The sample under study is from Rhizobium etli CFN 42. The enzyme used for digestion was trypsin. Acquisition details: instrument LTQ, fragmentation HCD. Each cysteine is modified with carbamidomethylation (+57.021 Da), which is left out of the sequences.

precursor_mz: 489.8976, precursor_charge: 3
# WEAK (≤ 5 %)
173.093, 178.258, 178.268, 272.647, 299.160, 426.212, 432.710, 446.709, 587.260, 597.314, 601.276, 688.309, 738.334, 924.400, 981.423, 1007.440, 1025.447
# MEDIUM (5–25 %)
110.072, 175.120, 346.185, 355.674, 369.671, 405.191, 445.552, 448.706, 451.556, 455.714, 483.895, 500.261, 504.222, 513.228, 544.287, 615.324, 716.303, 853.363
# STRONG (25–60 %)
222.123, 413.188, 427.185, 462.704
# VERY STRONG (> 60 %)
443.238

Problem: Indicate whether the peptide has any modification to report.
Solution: The answer is no.

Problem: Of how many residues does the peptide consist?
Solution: It has 13 residues.

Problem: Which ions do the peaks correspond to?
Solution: 110.072 = imm H, 173.093 = int AT, 175.120 = y_1, 222.123 = y_5++, 272.647 = y_6++, 299.160 = y_7-H2O++, 346.185 = y_4, 426.212 = y_5-NH3, 427.185 = b_6++, 443.238 = y_5, 451.556 = y_12+++, 462.704 = b_7++, 483.895 = precursor-H2O+++, 504.222 = b_8-H2O++, 513.228 = b_8++, 544.287 = y_6, 587.260 = b_4, 597.314 = y_7-H2O, 601.276 = int WREE, 615.324 = y_7, 688.309 = a_5, 716.303 = b_5, 853.363 = b_6, 924.400 = b_7, 1007.440 = b_8-H2O, 1025.447 = b_8

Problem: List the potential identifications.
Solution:
#1 DWREEHATPGGGR: 99%